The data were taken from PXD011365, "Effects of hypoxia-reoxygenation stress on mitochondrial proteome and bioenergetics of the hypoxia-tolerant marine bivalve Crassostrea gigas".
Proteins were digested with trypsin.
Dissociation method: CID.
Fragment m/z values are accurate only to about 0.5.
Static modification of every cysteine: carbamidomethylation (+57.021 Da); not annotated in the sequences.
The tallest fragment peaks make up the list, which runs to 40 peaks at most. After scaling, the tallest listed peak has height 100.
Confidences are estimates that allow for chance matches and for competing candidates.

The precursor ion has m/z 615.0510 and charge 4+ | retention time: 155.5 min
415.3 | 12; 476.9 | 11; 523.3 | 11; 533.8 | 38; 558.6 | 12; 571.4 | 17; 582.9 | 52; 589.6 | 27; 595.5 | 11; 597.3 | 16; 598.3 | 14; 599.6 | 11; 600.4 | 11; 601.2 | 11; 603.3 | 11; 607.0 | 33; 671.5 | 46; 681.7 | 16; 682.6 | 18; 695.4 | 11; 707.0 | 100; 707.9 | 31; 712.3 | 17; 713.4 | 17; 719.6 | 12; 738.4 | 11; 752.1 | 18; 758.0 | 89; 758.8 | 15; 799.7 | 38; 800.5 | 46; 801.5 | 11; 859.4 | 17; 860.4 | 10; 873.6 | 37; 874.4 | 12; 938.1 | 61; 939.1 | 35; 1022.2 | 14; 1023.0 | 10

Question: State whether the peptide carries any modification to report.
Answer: No, there is none to report.

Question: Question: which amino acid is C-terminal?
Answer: That is lysine (K).

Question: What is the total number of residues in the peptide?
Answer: Residue count: 21.

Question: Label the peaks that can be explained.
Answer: {"571.4": "y9^2+", "607.0": "y10^2+ +A", "671.5": "y11^2+ +E", "707.0": "y12^2+ +A", "799.7": "y13^2+ +W", "533.8": "y13^3+", "873.6": "y14^2+ +F", "582.9": "y14^3+", "938.1": "y15^2+ +E", "1022.2": "y17^2+ +PA", "415.3": "b4", "712.3": "b7 +PAE", "859.4": "b8 +F", "758.0": "b14-18^2+ or y19^3+", "860.4": "b8 iso1"}

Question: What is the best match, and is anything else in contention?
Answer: SVNNPAEFWAEASEDIVWHKK
Probability correct: 99%

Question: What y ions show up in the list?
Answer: y9, y10, y11, y12, y13, y14, y15 and y17.

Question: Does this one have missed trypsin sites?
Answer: 1 left uncut: after K20.

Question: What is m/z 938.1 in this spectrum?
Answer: The signal at m/z 938.1 corresponds to y15^2+, namely the last 15 residues (EFWAEASEDIVWHKK), charge 2+.

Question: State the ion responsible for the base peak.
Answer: m/z 707.0 is identified as y12^2+, representing the last 12 residues (AEASEDIVWHKK), charge 2+.